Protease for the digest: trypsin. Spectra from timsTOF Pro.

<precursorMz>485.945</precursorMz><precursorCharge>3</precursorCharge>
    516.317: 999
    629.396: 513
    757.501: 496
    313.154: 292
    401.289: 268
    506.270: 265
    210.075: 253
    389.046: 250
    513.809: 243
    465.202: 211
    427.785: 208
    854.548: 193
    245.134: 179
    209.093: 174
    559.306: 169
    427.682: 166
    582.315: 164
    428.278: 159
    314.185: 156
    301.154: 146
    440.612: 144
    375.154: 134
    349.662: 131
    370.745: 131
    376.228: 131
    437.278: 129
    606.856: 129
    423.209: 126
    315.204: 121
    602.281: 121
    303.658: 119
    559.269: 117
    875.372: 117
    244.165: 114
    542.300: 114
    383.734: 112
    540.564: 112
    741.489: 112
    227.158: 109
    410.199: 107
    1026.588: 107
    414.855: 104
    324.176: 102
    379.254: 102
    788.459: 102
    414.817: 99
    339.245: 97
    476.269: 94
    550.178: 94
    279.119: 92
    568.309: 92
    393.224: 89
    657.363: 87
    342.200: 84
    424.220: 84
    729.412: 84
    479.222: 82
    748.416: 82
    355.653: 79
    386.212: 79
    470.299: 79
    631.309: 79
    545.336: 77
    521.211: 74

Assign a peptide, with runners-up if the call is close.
{"DKSVGDPKIDLIR": "99%"}

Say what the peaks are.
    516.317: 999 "y4"
    629.396: 513 "y5"
    757.501: 496 "y6"
    313.154: 292 "b3-H2O"
    401.289: 268 "y3"
    506.270: 265 "none"
    210.075: 253 "none"
    389.046: 250 "none"
    513.809: 243 "y9^2+"
    465.202: 211 "none"
    427.785: 208 "y7^2+"
    854.548: 193 "y7"
    245.134: 179 "none"
    209.093: 174 "none"
    559.306: 169 "none"
    427.682: 166 "none"
    582.315: 164 "none"
    428.278: 159 "none"
    314.185: 156 "none"
    301.154: 146 "none"
    440.612: 144 "none"
    375.154: 134 "none"
    349.662: 131 "none"
    370.745: 131 "y6-NH3^2+"
    376.228: 131 "none"
    437.278: 129 "none"
    606.856: 129 "y11^2+"
    423.209: 126 "none"
    315.204: 121 "y5^2+"
    602.281: 121 "b6"
    303.658: 119 "none"
    559.269: 117 "none"
    875.372: 117 "none"
    244.165: 114 "none"
    542.300: 114 "none"
    383.734: 112 "none"
    540.564: 112 "none"
    741.489: 112 "none"
    227.158: 109 "none"
    410.199: 107 "none"
    1026.588: 107 "y9"
    414.855: 104 "none"
    324.176: 102 "none"
    379.254: 102 "y6^2+"
    788.459: 102 "none"
    414.817: 99 "none"
    339.245: 97 "none"
    476.269: 94 "none"
    550.178: 94 "none"
    279.119: 92 "none"
    568.309: 92 "none"
    393.224: 89 "none"
    657.363: 87 "none"
    342.200: 84 "none"
    424.220: 84 "none"
    729.412: 84 "none"
    479.222: 82 "none"
    748.416: 82 "none"
    355.653: 79 "none"
    386.212: 79 "none"
    470.299: 79 "int(KIDL)"
    631.309: 79 "none"
    545.336: 77 "none"
    521.211: 74 "none"

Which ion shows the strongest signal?
mz=516.317; ion=y4; description=the last 4 residues (DLIR), charge 1+